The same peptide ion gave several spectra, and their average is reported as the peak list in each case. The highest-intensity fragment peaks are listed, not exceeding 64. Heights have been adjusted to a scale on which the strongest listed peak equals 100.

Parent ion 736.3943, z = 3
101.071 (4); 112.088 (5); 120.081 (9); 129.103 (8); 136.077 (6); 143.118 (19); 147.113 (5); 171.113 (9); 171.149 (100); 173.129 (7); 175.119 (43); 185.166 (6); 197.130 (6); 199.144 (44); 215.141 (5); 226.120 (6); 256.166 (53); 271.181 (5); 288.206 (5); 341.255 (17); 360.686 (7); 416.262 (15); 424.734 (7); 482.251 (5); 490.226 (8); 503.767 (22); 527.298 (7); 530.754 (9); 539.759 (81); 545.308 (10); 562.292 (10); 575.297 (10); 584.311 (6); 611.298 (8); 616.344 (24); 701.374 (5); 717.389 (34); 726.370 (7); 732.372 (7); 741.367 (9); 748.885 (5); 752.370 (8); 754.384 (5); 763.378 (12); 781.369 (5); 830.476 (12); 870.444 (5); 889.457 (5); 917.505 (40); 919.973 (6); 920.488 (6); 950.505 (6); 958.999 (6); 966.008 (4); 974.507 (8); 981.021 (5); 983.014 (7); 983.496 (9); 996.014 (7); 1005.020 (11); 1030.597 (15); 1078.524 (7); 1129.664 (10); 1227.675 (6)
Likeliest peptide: VVGIVVDGVSDVLSLTAEQIR plus a potassium ion in place of a proton (+37.956 Da), site not determined, confident
Source protein: Chemotaxis protein CheW (cheW, P0A964)
Protein positions: 97-117
Peaks accounted for:
171.15: a2
256.17: b3
199.14: b2
175.12: y1
917.51: y8
717.39: y6
616.34: y5
143.12: int GI-CO
1030.60: y9
416.26: y3
830.48: y7
1005.02: y19 2+
1129.66: y10
545.31: y4
171.11: int GI
527.30: y4-H2O
996.01: y19-H2O 2+
1078.52: b11
919.97: y17 2+
920.49: y17 2+ iso1
1227.68: y11-NH3
197.13: int LT-H2O
870.44: y16 2+
288.21: y2
271.18: y2-NH3
215.14: int LT
112.09: immonium R-NH3
101.07: immonium Q

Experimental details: Species sampled: Escherichia coli. Ion dissociation was performed by HCD.